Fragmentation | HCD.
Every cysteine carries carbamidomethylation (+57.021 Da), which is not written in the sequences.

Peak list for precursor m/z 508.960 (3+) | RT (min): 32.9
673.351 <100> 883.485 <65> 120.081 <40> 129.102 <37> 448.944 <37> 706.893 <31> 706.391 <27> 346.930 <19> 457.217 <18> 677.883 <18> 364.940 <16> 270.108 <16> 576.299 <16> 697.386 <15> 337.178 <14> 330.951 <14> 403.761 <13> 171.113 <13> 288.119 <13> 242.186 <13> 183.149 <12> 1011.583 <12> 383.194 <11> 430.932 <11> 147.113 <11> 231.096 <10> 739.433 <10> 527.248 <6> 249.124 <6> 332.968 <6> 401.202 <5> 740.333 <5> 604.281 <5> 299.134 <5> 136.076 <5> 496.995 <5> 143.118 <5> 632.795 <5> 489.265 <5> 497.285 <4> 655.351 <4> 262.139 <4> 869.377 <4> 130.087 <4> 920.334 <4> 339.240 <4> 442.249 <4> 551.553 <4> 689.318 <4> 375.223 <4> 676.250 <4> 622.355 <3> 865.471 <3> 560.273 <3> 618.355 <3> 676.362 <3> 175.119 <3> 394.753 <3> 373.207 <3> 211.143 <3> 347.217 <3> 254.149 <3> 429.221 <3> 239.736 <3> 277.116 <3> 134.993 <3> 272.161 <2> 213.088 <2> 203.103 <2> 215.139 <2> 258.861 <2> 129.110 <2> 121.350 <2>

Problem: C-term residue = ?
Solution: Lysine (K).

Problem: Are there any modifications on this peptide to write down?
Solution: No modification to report.

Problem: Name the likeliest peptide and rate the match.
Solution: LGTEIKPIPSNIDK (99%)

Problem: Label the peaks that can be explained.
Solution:
- 129.102: y1-18
- 130.087: y1-17
- 143.118: a2
- 147.113: y1
- 171.113: b2
- 183.149: internal PI-28
- 203.103: internal TE-28
- 211.143: internal PI
- 213.088: internal TE-18
- 231.096: internal TE
- 242.186: internal IK
- 254.149: b3-18
- 262.139: y2
- 270.108: internal GTE-18
- 272.161: b3
- 288.119: internal GTE
- 299.134: internal PSN
- 337.178: y6^2
- 339.240: internal IKP
- 373.207: a4
- 375.223: y3
- 383.194: b4-18
- 401.202: b4
- 442.249: y8^2
- 489.265: y4
- 497.285: y9-18^2
- 527.248: internal PSNID
- 576.299: y5
- 618.355: y11-18^2
- 622.355: internal PIPSNI
- 673.351: y6
- 677.883: y12^2
- 697.386: y13-18^2
- 706.391: y13^2
- 706.893: y13^2+i
- 739.433: b7
- 865.471: y8-18
- 883.485: y8
- 1011.583: y9

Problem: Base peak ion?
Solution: m/z 673.351 = y6; the last 6 residues (PSNIDK), charge 1+.